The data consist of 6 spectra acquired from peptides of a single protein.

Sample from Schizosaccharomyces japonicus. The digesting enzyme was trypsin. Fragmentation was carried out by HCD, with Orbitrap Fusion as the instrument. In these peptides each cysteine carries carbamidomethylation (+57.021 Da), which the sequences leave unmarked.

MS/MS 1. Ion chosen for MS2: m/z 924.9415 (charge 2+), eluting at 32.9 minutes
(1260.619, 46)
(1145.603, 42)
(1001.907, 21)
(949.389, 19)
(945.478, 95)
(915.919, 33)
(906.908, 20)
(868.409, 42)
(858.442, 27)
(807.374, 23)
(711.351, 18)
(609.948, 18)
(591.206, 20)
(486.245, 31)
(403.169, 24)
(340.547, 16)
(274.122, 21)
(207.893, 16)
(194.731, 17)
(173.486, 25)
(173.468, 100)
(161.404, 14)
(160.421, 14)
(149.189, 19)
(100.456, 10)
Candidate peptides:
1) ICESVDSISSTAISHSR, secure
Peak annotations: 274.122 is b2; 403.169 is b3; 486.245 is y4; 858.442 is y8; 868.409 is y16++; 915.919 is prec-H2O++; 945.478 is y9; 1145.603 is y11; 1260.619 is y12

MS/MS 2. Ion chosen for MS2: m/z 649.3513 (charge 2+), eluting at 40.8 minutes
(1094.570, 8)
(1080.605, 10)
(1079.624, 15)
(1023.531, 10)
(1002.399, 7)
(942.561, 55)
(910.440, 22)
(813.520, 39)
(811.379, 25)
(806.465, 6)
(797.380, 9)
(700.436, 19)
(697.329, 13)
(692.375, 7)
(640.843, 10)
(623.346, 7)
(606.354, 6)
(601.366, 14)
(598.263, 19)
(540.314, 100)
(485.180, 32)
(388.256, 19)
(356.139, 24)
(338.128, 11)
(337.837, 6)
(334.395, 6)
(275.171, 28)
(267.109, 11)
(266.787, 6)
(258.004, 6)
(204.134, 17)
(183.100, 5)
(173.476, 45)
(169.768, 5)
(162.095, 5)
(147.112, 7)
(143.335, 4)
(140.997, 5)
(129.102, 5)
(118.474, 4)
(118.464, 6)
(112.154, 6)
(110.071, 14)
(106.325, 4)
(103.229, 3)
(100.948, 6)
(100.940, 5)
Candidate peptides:
1) SMHELVNVLAGK, secure
Peak annotations: 110.071 is H immonium; 129.102 is y1-H2O; 147.112 is y1; 204.134 is y2; 267.109 is internal HE; 275.171 is y3; 338.128 is b3-H2O; 356.139 is b3; 388.256 is y4; 485.180 is b4; 540.314 is y10++; 598.263 is b5; 601.366 is y6; 640.843 is prec-NH3++; 697.329 is b6; 700.436 is y7; 811.379 is b7; 813.520 is y8; 910.440 is b8; 942.561 is y9; 1023.531 is b9; 1079.624 is y10; 1094.570 is b10

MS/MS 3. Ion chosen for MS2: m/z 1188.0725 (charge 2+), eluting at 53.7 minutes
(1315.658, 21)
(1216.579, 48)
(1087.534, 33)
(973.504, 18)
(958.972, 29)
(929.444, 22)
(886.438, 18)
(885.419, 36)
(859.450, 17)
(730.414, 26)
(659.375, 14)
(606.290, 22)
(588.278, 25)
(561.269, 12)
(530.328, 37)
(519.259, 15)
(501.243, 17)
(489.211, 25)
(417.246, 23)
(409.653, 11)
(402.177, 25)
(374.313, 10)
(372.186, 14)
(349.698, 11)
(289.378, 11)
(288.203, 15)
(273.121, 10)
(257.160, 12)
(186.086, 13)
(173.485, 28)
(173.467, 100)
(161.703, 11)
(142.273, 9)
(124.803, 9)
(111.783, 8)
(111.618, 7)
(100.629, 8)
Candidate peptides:
1) GAGVSFSPVEEVENNEAEIELR, secure
Peak annotations: 186.086 is b3; 288.203 is y2; 372.186 is b5; 417.246 is y3; 501.243 is b6-H2O; 519.259 is b6; 530.328 is y4; 588.278 is b7-H2O; 606.290 is b7; 659.375 is y5; 730.414 is y6; 859.450 is y7; 885.419 is y15++; 973.504 is y8; 1087.534 is y9; 1216.579 is y10; 1315.658 is y11

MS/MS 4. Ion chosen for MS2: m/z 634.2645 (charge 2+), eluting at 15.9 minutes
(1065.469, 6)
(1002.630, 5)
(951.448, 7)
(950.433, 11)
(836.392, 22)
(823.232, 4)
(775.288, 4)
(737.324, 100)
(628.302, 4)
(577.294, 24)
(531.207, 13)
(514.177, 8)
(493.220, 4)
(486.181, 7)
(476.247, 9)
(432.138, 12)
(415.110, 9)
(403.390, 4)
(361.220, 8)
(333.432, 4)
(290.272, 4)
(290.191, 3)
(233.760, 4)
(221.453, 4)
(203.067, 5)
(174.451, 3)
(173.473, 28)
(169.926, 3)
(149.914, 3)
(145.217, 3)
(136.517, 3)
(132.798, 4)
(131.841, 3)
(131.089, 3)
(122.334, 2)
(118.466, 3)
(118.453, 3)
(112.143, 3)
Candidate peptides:
1) SDDNVCTDSVR, secure
Peak annotations: 203.067 is b2; 361.220 is y3; 415.110 is b4-NH3; 432.138 is b4; 476.247 is y4; 514.177 is b5-NH3; 531.207 is b5; 577.294 is y5; 737.324 is y6; 836.392 is y7; 950.433 is y8; 1065.469 is y9

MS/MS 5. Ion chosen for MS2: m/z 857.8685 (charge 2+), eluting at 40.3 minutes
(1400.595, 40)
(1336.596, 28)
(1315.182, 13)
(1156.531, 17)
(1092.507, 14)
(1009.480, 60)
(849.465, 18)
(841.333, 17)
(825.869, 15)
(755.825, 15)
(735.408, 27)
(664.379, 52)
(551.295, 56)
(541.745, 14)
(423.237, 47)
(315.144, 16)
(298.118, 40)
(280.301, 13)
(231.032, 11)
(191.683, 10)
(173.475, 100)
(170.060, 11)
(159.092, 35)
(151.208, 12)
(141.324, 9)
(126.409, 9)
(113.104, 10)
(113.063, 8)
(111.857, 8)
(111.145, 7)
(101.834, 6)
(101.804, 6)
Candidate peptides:
1) WQDEM(+15.99)CNALQTFR, secure
Peak annotations: 159.092 is W immonium; 298.118 is b2-NH3; 315.144 is b2; 423.237 is y3; 551.295 is y4; 664.379 is y5; 735.408 is y6; 755.825 is y12-H2O++; 825.869 is prec-CH4SO++; 849.465 is y7; 1009.480 is y8; 1156.531 is y9; 1336.596 is y11-CH4SO; 1400.595 is y11

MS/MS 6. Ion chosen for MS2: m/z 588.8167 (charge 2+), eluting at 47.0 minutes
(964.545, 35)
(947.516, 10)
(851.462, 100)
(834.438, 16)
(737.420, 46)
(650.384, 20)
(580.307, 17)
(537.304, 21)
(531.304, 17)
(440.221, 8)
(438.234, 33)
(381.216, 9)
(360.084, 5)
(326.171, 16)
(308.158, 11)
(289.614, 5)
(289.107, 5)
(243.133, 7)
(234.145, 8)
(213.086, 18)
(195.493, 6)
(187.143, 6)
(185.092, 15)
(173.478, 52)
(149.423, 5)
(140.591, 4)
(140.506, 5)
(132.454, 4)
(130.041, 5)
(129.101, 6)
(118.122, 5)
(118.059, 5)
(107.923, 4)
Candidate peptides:
1) DPLNSLVGFSK, secure
Peak annotations: 129.101 is y1-H2O; 185.092 is a2; 213.086 is b2; 234.145 is y2; 308.158 is b3-H2O; 326.171 is b3; 381.216 is y3; 438.234 is y4; 531.304 is y10++; 537.304 is y5; 580.307 is prec-NH3++; 650.384 is y6; 737.420 is y7; 834.438 is y8-NH3; 851.462 is y8; 947.516 is y9-NH3; 964.545 is y9

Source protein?
ATP-dependent 6-phosphofructokinase (pfk1, B6JW37).

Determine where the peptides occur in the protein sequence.
SDDNVCTDSVR (46-56), DPLNSLVGFSK (138-148), ICESVDSISSTAISHSR (364-380), WQDEMCNALQTFR (419-431), GAGVSFSPVEEVENNEAEIELR (897-918), SMHELVNVLAGK (927-938).

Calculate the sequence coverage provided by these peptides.
86 of 942 residues (9%).